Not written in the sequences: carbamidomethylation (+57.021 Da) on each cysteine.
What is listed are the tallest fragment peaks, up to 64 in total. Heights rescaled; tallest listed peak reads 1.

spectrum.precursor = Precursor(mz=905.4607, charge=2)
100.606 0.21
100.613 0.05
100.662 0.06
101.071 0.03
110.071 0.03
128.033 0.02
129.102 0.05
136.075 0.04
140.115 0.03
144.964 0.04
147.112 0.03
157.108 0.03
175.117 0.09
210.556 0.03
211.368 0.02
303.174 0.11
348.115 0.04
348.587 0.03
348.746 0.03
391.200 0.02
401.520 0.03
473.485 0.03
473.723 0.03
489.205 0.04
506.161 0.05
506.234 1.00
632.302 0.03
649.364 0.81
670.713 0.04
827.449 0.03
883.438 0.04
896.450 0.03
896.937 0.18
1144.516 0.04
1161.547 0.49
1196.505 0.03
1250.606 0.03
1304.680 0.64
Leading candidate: RSFDPTITQDPTIYR (prob. 0.60)
Observed mass: 1808.907 Da
Peak annotations: immonium Q 101.071; immonium Y 136.075; y1-H2O 157.108; y1 175.117; b4-NH3 489.205; b4 506.234; y5 649.364; p-H2O++ 896.450; p-NH3++ 896.937; b10-NH3 1144.516; b10 1161.547; y11 1304.680

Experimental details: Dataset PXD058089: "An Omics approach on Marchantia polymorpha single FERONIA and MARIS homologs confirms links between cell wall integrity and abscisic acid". Origin (species): Marchantia polymorpha. The sample: run type: fraction series; material: thallus with rhizoids; pooled conditions: Tak-1, Tak-2, Mpfer-1, Mpmri-1; extract: strong cation exchange fractionation; fraction: SCX fraction 8. The peptides result from digestion with trypsin. Acquisition: HCD on Q Exactive Plus.